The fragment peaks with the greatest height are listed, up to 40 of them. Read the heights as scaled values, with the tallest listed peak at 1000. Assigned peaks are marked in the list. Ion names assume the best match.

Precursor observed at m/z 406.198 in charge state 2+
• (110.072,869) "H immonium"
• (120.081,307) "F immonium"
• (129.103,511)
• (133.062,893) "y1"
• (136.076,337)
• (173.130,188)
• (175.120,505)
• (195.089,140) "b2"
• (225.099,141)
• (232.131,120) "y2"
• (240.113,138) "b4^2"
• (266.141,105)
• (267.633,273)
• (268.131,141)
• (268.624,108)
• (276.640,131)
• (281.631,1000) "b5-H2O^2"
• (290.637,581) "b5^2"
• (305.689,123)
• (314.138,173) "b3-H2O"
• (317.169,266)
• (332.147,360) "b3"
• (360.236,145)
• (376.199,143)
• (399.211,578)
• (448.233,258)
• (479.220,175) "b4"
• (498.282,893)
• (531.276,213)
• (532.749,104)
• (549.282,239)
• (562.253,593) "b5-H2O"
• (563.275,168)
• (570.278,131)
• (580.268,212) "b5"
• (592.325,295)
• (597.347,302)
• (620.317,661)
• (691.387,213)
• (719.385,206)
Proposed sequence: HGHFTVN
P(correct): 95%
Mods: none; Molecular formula: C36H50N12O10; Calculated mass: 810.3773 Da; Cleavage: one end was not made by the enzyme; Order taken from the database: H1-G2

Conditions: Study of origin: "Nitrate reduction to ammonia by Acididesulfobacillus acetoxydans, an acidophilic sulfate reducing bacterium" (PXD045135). Organism of origin: Acididesulfobacillus acetoxydans. Experimental condition: strain: DSM 29876; material: cells; medium: anoxic basal medium with glycerol and yeast extract; time: mid-exponential phase; treatment: nitrate as electron acceptor (20 mM nitrate). Enzyme used for proteolysis: trypsin. Instrument used: Orbitrap Exploris 480. Fragmentation used: HCD.